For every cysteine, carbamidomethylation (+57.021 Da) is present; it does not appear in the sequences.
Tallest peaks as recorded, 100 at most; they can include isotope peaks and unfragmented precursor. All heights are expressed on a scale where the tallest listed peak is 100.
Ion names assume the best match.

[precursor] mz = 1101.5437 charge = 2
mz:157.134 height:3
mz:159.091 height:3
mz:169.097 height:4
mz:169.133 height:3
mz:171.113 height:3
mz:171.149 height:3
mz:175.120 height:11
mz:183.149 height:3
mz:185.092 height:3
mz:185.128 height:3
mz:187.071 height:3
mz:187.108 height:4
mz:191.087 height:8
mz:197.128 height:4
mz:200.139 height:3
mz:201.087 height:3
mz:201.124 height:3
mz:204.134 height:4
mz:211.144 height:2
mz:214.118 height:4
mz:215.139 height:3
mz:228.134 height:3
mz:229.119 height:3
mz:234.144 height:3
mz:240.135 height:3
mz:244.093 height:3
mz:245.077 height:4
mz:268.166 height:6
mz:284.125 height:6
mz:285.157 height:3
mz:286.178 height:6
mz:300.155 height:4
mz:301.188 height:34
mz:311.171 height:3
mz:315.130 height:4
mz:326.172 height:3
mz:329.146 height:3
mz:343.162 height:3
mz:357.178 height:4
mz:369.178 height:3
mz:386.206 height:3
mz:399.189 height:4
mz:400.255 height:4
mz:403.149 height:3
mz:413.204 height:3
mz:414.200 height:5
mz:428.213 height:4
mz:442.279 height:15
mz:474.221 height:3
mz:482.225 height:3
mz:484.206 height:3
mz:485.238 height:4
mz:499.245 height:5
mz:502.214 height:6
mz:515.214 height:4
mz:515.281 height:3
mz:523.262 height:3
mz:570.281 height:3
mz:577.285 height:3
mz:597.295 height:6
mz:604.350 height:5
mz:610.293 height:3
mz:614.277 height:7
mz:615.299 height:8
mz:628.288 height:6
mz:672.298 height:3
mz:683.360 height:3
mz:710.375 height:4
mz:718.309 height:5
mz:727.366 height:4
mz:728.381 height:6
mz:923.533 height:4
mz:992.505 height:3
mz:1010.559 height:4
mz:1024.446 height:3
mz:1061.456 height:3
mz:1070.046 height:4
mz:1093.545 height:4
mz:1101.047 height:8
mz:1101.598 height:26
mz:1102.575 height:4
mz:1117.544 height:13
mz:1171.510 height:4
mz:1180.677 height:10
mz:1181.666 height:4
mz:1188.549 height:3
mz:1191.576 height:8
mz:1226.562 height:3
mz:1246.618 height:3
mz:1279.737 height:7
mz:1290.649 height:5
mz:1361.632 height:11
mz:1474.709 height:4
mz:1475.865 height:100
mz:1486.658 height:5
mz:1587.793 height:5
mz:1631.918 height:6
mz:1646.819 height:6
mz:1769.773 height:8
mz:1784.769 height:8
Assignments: 204.134: y2, 301.188: y3, 400.255: y4, 515.281: y5, 1117.544: y10, 1246.618: y11, 1361.632: y12, 1474.709: y13, 1587.793: y14, 403.149: b4, 502.214: b5, 615.299: b6, 728.381: b7, 187.108: y2-NH3, 672.298: y12-H2O++, 484.206: b5-H2O, 597.295: b6-H2O, 710.375: b7-H2O, 474.221: a5, 369.178: int DVPG, 718.309: int PDNYLD
Plausible peptides: {"GTDEVLLLDEPDNYLDVPGK": "firm"}
Modifications: none | Formula: C97H152N22O36 | Matched intensity: 23% | Cleavages seen: 11 of 19 | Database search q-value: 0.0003 | Protein match: ABC transporter ATP-binding protein (SRIMR7_22475, A0ABY3Z517) | Position in protein: 179-198 | Protein's organism: Streptomyces rimosus | Neutral mass: 2201.073 Da | Residues the ladder does not order: G1-E4, P11-L15, G19-K20

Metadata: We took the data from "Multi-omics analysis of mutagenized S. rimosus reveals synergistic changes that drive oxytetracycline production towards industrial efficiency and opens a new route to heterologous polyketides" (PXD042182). Source species: Streptomyces rimosus subsp. rimosus. Experimental condition: material: cells. Protease for the digest: trypsin. These spectra were measured on Q Exactive HF. Peaks come from MaxQuant's processed lists, in which most multiply charged fragments are given as 1+.